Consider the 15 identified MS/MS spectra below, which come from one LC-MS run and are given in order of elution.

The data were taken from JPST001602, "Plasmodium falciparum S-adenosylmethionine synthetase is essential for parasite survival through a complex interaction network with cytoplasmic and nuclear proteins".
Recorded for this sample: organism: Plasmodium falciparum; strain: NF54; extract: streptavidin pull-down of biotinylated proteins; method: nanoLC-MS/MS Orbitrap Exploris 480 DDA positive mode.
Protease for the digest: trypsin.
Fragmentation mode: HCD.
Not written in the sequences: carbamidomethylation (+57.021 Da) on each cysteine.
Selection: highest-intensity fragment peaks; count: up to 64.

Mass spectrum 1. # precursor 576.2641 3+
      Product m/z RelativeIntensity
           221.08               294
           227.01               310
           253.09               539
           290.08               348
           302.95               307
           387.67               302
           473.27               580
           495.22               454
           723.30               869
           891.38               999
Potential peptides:
- DHIENNICEEPTQK, very likely, 90%
Modifications: only the fixed ones
Bonds covered: 5 of 13
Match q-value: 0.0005
Residues the ladder does not order: D1-H2, I3-E4, C8-E10, P11-K14
Peak identities:
- b2, 253.09
- int(CE), 290.08
- y4, 473.27
- b4, 495.22
- b6, 723.30
- y7, 891.38

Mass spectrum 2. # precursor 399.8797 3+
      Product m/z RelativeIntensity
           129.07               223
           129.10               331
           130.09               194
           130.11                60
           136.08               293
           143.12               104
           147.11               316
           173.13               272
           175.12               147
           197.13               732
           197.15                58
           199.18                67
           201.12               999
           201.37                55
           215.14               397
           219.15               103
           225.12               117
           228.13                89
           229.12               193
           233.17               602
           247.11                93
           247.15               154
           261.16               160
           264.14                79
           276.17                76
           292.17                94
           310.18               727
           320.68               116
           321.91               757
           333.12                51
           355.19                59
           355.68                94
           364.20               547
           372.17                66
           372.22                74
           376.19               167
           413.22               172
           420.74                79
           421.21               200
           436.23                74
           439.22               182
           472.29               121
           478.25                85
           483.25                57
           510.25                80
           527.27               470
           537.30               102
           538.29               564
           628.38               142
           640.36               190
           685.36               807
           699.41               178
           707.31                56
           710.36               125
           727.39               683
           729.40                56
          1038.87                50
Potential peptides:
- EIDISLNHTR, near certain, 99%
Modifications: none
Bonds covered: 8 of 9
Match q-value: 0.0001
Residues the ladder does not order: E1-I2
Peak identities:
- y1, 175.12
- a2, 215.14
- b2-H2O, 225.12
- y4++, 264.14
- y2, 276.17
- y5++, 320.68
- y6-H2O++, 355.19
- y6-NH3++, 355.68
- y6++, 364.20
- y3, 413.22
- y7++, 420.74
- y8++, 478.25
- y4-NH3, 510.25
- y4, 527.27
- y5, 640.36
- y6-NH3, 710.36
- y6, 727.39

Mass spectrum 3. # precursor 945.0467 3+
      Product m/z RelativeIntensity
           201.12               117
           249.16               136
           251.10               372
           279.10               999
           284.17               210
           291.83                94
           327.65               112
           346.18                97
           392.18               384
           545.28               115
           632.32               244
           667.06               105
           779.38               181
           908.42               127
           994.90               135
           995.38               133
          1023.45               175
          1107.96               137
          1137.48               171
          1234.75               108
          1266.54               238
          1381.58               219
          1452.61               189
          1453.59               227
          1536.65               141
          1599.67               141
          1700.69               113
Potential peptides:
- YDLYGTDENYM(+15.99)ADENDEFSNFHK, near certain, 99%
Modifications: oxidation on M11
Bonds covered: 12 of 22
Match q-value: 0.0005
Residues the ladder does not order: Y1-D2, Y4-M11, N20-F21, H22-K23
Peak identities:
- a2, 251.10
- b2, 279.10
- y2, 284.17
- b3, 392.18
- y4, 545.28
- y5, 632.32
- y6, 779.38
- y7, 908.42
- y16-NH3++, 994.90
- y8, 1023.45
- y9, 1137.48
- y10, 1266.54
- y11, 1381.58
- y12, 1452.61

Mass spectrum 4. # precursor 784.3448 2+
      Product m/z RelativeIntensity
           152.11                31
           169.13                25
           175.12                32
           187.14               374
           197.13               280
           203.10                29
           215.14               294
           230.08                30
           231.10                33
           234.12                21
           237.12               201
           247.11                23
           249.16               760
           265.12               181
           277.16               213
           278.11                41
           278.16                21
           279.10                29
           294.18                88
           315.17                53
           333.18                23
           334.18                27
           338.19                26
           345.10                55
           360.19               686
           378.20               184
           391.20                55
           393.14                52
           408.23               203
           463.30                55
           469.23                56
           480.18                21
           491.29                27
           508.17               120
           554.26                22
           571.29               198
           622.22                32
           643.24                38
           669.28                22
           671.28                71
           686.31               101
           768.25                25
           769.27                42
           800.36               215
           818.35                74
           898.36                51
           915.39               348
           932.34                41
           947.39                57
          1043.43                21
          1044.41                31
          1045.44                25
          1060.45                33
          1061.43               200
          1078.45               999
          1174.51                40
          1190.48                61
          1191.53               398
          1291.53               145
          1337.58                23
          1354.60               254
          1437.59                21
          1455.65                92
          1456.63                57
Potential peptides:
- YLTENEFSDMYR, near certain, 99%
Modifications: none
Bonds covered: 9 of 11
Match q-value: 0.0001
Residues the ladder does not order: Y1-L2, S8-D9
Peak identities:
- y1, 175.12
- a2, 249.16
- b2, 277.16
- y2, 338.19
- b3-H2O, 360.19
- b3, 378.20
- y3, 469.23
- y5, 671.28
- y6, 818.35
- y7, 947.39
- y8-H2O, 1043.43
- y8-NH3, 1044.41
- y8, 1061.43
- y9, 1190.48
- y10, 1291.53
Likely interfering peptide: ITYIYDNDYNFK [z=2] - b2 215.14, y2 294.18, y3 408.23, b4 491.29, y4 571.29, y5 686.31, y6 800.36, y7 915.39, y8 1078.45, y9 1191.53, y10 1354.60, y11 1455.65

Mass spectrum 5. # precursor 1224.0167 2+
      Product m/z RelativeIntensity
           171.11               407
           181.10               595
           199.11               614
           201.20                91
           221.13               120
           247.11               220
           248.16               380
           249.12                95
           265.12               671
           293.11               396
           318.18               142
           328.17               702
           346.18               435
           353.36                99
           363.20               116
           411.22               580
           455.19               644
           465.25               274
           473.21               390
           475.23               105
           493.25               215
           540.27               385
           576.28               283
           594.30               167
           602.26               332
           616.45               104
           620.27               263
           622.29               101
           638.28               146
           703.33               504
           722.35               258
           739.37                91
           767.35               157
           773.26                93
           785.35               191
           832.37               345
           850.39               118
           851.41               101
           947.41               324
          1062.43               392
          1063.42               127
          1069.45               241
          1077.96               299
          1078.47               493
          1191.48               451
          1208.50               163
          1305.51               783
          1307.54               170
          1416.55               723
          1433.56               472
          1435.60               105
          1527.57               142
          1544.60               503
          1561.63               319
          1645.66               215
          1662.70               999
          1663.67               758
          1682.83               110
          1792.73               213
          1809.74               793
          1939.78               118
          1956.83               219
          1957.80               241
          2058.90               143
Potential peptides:
- EYPTFFTQQNEDDEYEYTK, near certain, 99%
Modifications: none
Bonds covered: 15 of 18
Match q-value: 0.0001
Residues the ladder does not order: E1-Y2, P3-T4, T18-K19
Peak identities:
- int(PT-CO), 171.11
- int(PT-H2O), 181.10
- int(PT), 199.11
- int(TF-CO), 221.13
- y2, 248.16
- int(TF), 249.12
- a2, 265.12
- b2, 293.11
- int(PTF-H2O), 328.17
- int(PTF), 346.18
- y3, 411.22
- b4-H2O, 473.21
- int(PTFF), 493.25
- y4, 540.27
- b5-H2O, 620.27
- b5, 638.28
- y5, 703.33
- b6-H2O, 767.35
- b6, 785.35
- y6, 832.37
- y7, 947.41
- y8, 1062.43
- y17-NH3++, 1069.45
- y17++, 1077.96
- y17++ 13C, 1078.47
- y9, 1191.48
- y10, 1305.51
- y11-NH3, 1416.55
- y11, 1433.56
- y12-NH3, 1544.60
- y12, 1561.63
- y13-NH3, 1645.66
- y13, 1662.70
- y14-NH3, 1792.73
- y14, 1809.74
- y15-NH3, 1939.78
- y15, 1956.83

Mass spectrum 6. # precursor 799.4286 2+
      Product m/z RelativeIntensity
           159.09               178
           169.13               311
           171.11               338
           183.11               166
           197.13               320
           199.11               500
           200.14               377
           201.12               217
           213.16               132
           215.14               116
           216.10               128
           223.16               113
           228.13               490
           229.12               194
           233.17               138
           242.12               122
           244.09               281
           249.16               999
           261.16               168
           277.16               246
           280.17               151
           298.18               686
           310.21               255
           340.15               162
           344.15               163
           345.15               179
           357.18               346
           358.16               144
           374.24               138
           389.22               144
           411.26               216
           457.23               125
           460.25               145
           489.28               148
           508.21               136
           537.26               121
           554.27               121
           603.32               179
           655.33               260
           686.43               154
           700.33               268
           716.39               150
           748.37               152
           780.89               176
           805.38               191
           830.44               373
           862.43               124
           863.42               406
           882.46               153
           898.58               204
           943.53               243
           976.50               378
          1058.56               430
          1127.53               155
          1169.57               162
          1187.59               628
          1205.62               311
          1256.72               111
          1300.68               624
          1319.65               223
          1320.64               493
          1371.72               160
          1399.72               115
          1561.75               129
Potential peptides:
- TPVLEDININDNIK, near certain, 99%
Modifications: none
Bonds covered: 9 of 13
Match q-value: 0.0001
Residues the ladder does not order: T1-P2, N10-D11, N12-K14
Peak identities:
- a2, 171.11
- b2, 199.11
- b3-H2O, 280.17
- b3, 298.18
- int(PVL), 310.21
- y3, 374.24
- b4, 411.26
- int(VLED), 457.23
- y5, 603.32
- b6, 655.33
- y6, 716.39
- y7, 830.44
- b8, 882.46
- y8, 943.53
- y9, 1058.56
- y10-H2O, 1169.57
- y10, 1187.59
- y11, 1300.68
- b12-H2O, 1320.64
- y12, 1399.72

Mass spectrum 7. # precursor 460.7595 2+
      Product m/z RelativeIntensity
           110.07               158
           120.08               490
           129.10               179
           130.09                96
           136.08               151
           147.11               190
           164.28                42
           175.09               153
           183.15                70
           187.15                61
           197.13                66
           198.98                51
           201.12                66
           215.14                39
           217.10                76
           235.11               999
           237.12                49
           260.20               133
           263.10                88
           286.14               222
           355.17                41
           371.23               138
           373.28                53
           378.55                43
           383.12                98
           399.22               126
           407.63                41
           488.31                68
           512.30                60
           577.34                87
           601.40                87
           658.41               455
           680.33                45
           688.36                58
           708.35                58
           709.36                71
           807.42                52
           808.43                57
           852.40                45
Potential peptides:
- DFGLDIIK, near certain, 99%
Modifications: none
Bonds covered: 6 of 7
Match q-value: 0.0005
Residues the ladder does not order: D1-F2
Peak identities:
- imm. F, 120.08
- y1-H2O, 129.10
- y1-NH3, 130.09
- y1, 147.11
- a2, 235.11
- y2, 260.20
- b2, 263.10
- int(GLD), 286.14
- y3, 373.28
- int(GLDI), 399.22
- y4, 488.31
- y5, 601.40
- y6, 658.41

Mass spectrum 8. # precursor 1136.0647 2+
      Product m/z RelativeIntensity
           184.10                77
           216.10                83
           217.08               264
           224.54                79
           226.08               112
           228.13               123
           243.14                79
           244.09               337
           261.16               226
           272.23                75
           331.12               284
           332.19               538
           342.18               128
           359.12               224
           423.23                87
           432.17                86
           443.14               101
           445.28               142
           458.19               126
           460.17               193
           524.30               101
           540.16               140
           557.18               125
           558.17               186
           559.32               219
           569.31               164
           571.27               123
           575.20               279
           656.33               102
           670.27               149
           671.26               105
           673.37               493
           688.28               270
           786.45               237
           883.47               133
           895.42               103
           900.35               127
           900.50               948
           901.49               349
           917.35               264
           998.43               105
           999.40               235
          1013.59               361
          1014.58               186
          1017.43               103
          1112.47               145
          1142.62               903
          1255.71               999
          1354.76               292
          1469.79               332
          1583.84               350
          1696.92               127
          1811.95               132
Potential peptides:
- SENEDLNDVIEININNIANK, near certain, 99%
Modifications: none
Bonds covered: 17 of 19
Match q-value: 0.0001
Residues the ladder does not order: S1-E2, N19-K20
Peak identities:
- int(EN-CO), 216.10
- b2, 217.08
- int(EN-H2O), 226.08
- int(LN), 228.13
- int(EN), 244.09
- y2, 261.16
- b3, 331.12
- y3, 332.19
- int(NIN), 342.18
- int(NED), 359.12
- a4, 432.17
- b4-NH3, 443.14
- y4, 445.28
- int(DLND), 458.19
- b4, 460.17
- b5-H2O, 557.18
- b5-NH3, 558.17
- y5, 559.32
- b5, 575.20
- y6-NH3, 656.33
- b6-H2O, 670.27
- b6-NH3, 671.26
- y6, 673.37
- b6, 688.28
- y7, 786.45
- y8-NH3, 883.47
- y8, 900.50
- b8, 917.35
- b9-H2O, 998.43
- b9-NH3, 999.40
- y9, 1013.59
- b10-NH3, 1112.47
- y10, 1142.62
- y11, 1255.71
- y12, 1354.76
- y13, 1469.79
- y14, 1583.84
- y15, 1696.92
- y16, 1811.95

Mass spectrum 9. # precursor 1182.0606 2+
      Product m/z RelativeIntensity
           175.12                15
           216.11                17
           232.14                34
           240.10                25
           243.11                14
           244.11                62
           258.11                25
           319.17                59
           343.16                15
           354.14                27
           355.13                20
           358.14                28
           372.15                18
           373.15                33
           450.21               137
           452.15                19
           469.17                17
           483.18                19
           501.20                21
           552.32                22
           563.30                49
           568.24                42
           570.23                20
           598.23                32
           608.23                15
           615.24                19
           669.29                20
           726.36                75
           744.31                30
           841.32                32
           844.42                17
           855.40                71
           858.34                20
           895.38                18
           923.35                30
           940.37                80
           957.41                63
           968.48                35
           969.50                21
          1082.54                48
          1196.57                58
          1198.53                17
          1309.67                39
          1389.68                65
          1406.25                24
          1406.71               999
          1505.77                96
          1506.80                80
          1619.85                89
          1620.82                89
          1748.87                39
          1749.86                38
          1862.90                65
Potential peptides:
- GWEQNENVPLNNIEYIMSGR, near certain, 99%
Modifications: none
Bonds covered: 18 of 19
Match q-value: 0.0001
Residues the ladder does not order: G1-W2
Peak identities:
- y1, 175.12
- a2, 216.11
- y2, 232.14
- int(EQ-H2O), 240.10
- int(QN), 243.11
- b2, 244.11
- int(EQ), 258.11
- y3, 319.17
- int(ENV), 343.16
- int(EQN-H2O), 354.14
- int(NEN), 358.14
- int(EQN), 372.15
- b3, 373.15
- y4, 450.21
- b4, 501.20
- int(PLNNI), 552.32
- y5, 563.30
- b5-NH3, 598.23
- b5, 615.24
- y6, 726.36
- b6, 744.31
- b7-NH3, 841.32
- y7, 855.40
- b7, 858.34
- b8-NH3, 940.37
- b8, 957.41
- y8, 968.48
- y9, 1082.54
- y10, 1196.57
- y11, 1309.67
- y12-NH3, 1389.68
- y12, 1406.71
- y13, 1505.77
- y14, 1619.85
- y15, 1748.87
- y16, 1862.90

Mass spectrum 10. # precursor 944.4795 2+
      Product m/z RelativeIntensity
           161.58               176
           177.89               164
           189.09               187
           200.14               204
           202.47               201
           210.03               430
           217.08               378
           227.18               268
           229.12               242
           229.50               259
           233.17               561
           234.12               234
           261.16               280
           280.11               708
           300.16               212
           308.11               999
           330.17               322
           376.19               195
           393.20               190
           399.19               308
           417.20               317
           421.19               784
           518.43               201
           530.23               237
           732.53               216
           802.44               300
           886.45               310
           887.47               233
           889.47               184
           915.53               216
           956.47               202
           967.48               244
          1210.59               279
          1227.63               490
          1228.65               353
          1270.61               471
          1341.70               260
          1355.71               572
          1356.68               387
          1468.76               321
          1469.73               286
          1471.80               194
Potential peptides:
- DTLSMLNNIFNINHNK, very likely, 90%
Modifications: none
Bonds covered: 6 of 15
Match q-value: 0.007
Residues the ladder does not order: D1-T2, M5-L6, N7-I9, F10-H14, N15-K16
Peak identities:
- a2, 189.09
- b2, 217.08
- y2, 261.16
- b3, 330.17
- b4-H2O, 399.19
- b4, 417.20
- b5-H2O, 530.23
- y7, 886.45
- y10-NH3, 1210.59
- y10, 1227.63

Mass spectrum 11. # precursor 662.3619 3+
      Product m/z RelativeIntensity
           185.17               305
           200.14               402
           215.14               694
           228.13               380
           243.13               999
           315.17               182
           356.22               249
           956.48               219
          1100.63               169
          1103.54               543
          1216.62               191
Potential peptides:
- IELVSLNIFDDSHIEIK, very likely, 90%
Modifications: none
Bonds covered: 4 of 16
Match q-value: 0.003
Residues the ladder does not order: I1-E2, V4-N7, F9-K17
Peak identities:
- int(LN-CO), 200.14
- a2, 215.14
- int(LN), 228.13
- b2, 243.13
- int(SLN), 315.17
- b3, 356.22
- y9, 1103.54
- y10, 1216.62

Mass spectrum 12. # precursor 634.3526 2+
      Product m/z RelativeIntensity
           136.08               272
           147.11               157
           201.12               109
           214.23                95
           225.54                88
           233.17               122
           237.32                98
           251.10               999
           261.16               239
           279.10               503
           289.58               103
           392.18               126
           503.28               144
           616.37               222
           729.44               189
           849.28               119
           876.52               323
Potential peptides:
- DYLFLIENLK, near certain, 99%
Modifications: none
Bonds covered: 6 of 9
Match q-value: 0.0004
Residues the ladder does not order: D1-Y2, E7-L9
Peak identities:
- imm. Y, 136.08
- y1, 147.11
- int(LF-CO), 233.17
- a2, 251.10
- int(LF), 261.16
- b2, 279.10
- b3, 392.18
- y4, 503.28
- y5, 616.37
- y6, 729.44
- y7, 876.52

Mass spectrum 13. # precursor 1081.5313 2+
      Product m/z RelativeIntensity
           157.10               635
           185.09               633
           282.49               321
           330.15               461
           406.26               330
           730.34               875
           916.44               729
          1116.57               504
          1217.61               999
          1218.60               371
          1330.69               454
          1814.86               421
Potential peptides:
- SPYPSNWLTSLSVSAYFDK, very likely, 90%
Modifications: none
Bonds covered: 6 of 18
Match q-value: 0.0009
Residues the ladder does not order: S1-P2, Y3-W7, S10-L11, S12-V13, S14-K19
Peak identities:
- a2, 157.10
- b2, 185.09
- b3-H2O, 330.15
- y6, 730.34
- y8, 916.44
- y10, 1116.57
- y11, 1217.61
- y12, 1330.69

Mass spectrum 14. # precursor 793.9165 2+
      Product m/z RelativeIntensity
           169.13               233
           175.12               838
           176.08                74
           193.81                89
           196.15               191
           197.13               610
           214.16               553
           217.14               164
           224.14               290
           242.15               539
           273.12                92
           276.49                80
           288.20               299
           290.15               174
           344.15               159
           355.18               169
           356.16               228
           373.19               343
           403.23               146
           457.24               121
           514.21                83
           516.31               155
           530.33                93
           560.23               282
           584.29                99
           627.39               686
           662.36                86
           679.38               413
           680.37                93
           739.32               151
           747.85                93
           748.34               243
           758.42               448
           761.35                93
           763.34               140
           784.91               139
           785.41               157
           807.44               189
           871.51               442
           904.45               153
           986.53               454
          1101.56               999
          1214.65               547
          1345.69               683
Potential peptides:
- QLMIDDLMPIELR, near certain, 99%
Modifications: none
Bonds covered: 10 of 12
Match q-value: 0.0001
Residues the ladder does not order: Q1-L2, I10-E11
Peak identities:
- y1, 175.12
- a2, 214.16
- b2-H2O, 224.14
- b2, 242.15
- y2, 288.20
- int(IDD), 344.15
- b3-H2O, 355.18
- b3-NH3, 356.16
- b3, 373.19
- y4, 530.33
- y5, 627.39
- y6, 758.42
- prec-H2O++, 784.91
- prec-NH3++, 785.41
- y7, 871.51
- y8, 986.53
- y9, 1101.56
- y10, 1214.65
- y11, 1345.69

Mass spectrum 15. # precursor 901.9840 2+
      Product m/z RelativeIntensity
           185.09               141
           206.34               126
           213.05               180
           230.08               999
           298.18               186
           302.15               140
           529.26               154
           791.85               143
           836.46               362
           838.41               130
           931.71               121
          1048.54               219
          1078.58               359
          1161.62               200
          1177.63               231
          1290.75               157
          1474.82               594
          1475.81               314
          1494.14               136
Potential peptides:
- DNVPSLVELSVQDFIK, very likely, 90%
Modifications: none
Bonds covered: 4 of 15
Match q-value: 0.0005
Residues the ladder does not order: D1-N2, P4-V7, E8-L9, S10-K16
Peak identities:
- int(PS), 185.09
- b2-NH3, 213.05
- b2, 230.08
- int(PSL), 298.18
- y7, 836.46
- y9, 1078.58
- y13, 1474.82